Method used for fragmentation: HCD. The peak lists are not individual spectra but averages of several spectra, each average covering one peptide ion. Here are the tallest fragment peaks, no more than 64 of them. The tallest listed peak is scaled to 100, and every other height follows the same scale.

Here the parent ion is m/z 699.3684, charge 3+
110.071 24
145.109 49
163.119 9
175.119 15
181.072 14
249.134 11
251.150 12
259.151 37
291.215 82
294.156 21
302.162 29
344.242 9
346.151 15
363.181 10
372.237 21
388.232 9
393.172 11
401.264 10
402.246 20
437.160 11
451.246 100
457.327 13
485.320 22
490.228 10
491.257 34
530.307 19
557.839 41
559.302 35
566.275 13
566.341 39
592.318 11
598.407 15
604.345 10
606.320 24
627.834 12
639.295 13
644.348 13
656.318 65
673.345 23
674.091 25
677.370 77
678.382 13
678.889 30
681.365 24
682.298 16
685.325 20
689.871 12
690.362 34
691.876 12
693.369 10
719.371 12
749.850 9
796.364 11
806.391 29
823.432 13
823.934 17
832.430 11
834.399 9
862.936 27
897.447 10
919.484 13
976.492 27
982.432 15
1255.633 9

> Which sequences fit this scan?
{"[iTRAQ4plex]-NIIIEK[iTRAQ4plex]DGETEDC[Carbamidomethyl]K[iTRAQ4plex]": 0.99}

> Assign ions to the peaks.
291.22 (y1), 451.25 (y2), 566.28 (y3), 796.36 (y5), 982.43 (y7), 685.33 (y9++), 749.85 (y10++), 806.39 (y11++), 862.94 (y12++), 919.48 (y13++), 259.15 (b1), 372.24 (b2), 485.32 (b3), 598.41 (b4), 557.84 (b7++), 823.43 (b12++), 344.24 (a2), 457.33 (a3), 693.37 (parent-H2O+++), 145.11 (whole tag), 823.93 (b12++ isotope)

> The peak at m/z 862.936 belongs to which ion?
m/z 862.936 represents y12++, namely the last 12 residues (IIEKDGETEDCK), charge 2+.

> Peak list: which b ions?
b1, b2, b3, b4, b7 and b12.

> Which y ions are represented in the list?
y1, y2, y3, y5, y7, y9, y10, y11, y12 and y13.